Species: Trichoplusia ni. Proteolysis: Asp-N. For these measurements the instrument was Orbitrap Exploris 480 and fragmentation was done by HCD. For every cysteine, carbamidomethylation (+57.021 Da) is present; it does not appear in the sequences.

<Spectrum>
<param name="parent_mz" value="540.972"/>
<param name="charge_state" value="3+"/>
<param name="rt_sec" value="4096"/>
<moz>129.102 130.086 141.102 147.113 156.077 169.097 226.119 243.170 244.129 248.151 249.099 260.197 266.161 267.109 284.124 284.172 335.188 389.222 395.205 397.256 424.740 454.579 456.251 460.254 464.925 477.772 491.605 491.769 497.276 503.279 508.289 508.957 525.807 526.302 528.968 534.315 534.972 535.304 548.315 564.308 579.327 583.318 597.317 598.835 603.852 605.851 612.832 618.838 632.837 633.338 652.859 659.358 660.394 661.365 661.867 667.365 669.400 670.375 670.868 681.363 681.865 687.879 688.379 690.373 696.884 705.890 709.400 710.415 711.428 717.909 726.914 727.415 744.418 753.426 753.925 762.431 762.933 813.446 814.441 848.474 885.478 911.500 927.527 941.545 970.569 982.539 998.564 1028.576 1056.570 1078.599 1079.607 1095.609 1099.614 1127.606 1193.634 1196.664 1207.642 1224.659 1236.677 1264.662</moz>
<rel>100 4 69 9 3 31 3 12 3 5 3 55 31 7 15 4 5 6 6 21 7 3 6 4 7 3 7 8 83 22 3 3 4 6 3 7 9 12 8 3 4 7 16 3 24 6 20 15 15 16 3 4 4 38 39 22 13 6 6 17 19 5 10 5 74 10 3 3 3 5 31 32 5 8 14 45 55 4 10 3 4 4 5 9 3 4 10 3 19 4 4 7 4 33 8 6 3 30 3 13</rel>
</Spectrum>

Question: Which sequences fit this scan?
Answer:
* PADKTRLEALEHKL (99%)

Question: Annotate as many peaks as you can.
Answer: 141.102: a2, 169.097: b2, 243.170: y2-NH3, 260.197: y2, 284.124: b3, 335.188: b6(2+), 395.205: int EHK, 397.256: y3, 456.251: b8(2+), 491.769: b9(2+), 508.289: y4-H2O, 526.302: y4, 534.972: parent-H2O(3+), 535.304: parent-NH3(3+), 548.315: b10(2+), 612.832: b11(2+), 660.394: y11-H2O(2+), 669.400: y11(2+), 681.363: b12(2+), 681.865: b12(2+) 13C, 710.415: y6, 717.909: y12-H2O(2+), 726.914: y12(2+), 727.415: y12(2+) 13C, 753.426: y13-H2O(2+), 753.925: y13-NH3(2+), 762.431: y13(2+), 762.933: y13(2+) 13C, 911.500: b8, 982.539: b9, 1078.599: b10-NH3, 1079.607: b10-NH3 13C, 1095.609: b10, 1196.664: a11, 1207.642: b11-NH3, 1224.659: b11

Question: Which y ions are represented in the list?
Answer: y2, y3, y4, y6, y11, y12 and y13.

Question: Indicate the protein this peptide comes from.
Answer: Enhancer of mRNA-decapping protein 4 isoform X1 (LOC113501101, A0A7E5WB31), residues 922 to 935.

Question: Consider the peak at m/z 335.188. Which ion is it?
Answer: m/z 335.188 is labelled b6(2+), which refers to the first 6 residues (PADKTR), charge 2+.

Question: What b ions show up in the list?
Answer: b2, b3, b6, b8, b9, b10, b11 and b12.